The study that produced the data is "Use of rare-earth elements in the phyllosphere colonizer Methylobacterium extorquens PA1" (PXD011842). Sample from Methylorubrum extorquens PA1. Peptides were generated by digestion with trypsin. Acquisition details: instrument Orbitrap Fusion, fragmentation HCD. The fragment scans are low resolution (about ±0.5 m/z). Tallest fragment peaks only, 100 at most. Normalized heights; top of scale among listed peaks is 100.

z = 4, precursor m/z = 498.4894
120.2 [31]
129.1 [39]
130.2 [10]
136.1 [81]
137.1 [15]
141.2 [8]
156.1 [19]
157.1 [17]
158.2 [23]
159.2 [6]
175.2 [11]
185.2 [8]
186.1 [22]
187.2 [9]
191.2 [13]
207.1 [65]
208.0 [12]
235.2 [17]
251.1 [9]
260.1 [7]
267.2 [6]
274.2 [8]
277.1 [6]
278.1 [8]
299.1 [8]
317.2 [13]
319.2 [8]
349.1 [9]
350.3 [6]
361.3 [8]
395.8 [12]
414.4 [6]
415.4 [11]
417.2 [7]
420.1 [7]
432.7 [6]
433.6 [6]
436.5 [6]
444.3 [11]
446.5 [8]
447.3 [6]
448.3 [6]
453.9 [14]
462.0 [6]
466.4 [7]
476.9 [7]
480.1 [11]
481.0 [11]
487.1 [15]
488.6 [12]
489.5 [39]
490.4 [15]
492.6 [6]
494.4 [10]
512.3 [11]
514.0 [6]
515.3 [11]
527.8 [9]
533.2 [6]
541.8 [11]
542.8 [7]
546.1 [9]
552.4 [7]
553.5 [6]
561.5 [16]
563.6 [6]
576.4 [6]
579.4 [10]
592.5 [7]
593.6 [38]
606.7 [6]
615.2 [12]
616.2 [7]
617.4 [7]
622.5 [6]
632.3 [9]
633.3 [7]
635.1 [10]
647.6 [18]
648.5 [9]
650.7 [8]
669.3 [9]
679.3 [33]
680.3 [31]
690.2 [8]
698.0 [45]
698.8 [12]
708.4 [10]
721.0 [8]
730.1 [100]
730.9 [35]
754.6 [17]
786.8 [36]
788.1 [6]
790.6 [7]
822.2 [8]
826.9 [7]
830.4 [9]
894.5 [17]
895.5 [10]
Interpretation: AYNAITGDYKWEKM(ox)ER (very high, 99%)
Modified residues: oxidation on M14; Chemical formula: C88H131N23O28S; Calculated mass: 1989.9255 Da; Intensity explained: 37%; Bond coverage: 10 of 15; Observed mass: 1989.928 Da; Residues whose order the peaks leave open: A1-Y2, G7-D8, Y9-K10, K13-E15
Annotated peaks: y1 +R = 175.2, y4 +KM(ox)E = 579.4, y5 +E = 708.4, y6 +W = 894.5, y8++ +YK = 593.6, y10++ +GD = 679.3, y11++ +T = 730.1, y11+++ = 487.1, y12++ +I = 786.8, b2 +AY = 235.2, b3 +N = 349.1, b4 +A = 420.1, b5 +I = 533.2, b5-H2O = 515.3, b12-H2O++ = 698.0, a2 = 207.1, imm(Y) = 136.1, y6 13C = 895.5